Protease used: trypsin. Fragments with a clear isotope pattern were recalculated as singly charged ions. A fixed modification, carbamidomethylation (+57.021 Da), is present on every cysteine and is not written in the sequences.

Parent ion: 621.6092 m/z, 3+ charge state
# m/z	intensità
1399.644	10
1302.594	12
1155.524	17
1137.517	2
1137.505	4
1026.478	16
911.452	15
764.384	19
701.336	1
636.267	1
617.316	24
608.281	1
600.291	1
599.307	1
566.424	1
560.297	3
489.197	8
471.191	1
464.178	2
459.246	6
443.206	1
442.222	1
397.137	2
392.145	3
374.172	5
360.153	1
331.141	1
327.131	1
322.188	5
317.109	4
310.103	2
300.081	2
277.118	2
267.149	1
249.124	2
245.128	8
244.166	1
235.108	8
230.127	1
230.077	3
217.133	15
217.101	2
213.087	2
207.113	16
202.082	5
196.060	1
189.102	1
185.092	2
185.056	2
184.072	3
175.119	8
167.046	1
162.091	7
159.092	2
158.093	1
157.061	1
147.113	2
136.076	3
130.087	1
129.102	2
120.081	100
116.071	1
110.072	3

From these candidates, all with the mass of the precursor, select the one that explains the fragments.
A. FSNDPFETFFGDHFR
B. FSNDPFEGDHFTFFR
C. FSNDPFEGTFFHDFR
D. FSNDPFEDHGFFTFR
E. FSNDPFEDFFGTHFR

Result: E, FSNDPFEDFFGTHFR. Ion matches (b and y): 10 for A, 8 for B, 8 for C, 9 for D and 14 for E.

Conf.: almost certain, 99%
Fragment matches:
y1: 175.12
y2: 322.19
y3: 459.25
y3²⁺: 230.13
y4: 560.30
y5: 617.32
y6: 764.38
y7: 911.45
y8: 1026.48
y9: 1155.52
y10: 1302.59
y11: 1399.64
b2: 235.11
b4: 464.18
y1-NH3: 158.09
y3-NH3: 442.22
y5-H2O: 599.31
y5-NH3: 600.29
y9-H2O: 1137.52
b3-H2O: 331.14
a2: 207.11
SN-H2O internal: 184.07
DP-CO internal: 185.09
SN internal: 202.08
DP internal: 213.09
PF-CO internal: 217.13
ND internal: 230.08
PF internal: 245.13
FE-CO internal: 249.12
FE internal: 277.12
SND internal: 317.11
NDP internal: 327.13
DPF internal: 360.15
PFE internal: 374.17
FED internal: 392.15
FGTH internal: 443.21
DPFE internal: 489.20
PFEDF internal: 636.27
imm(H): 110.07
imm(F): 120.08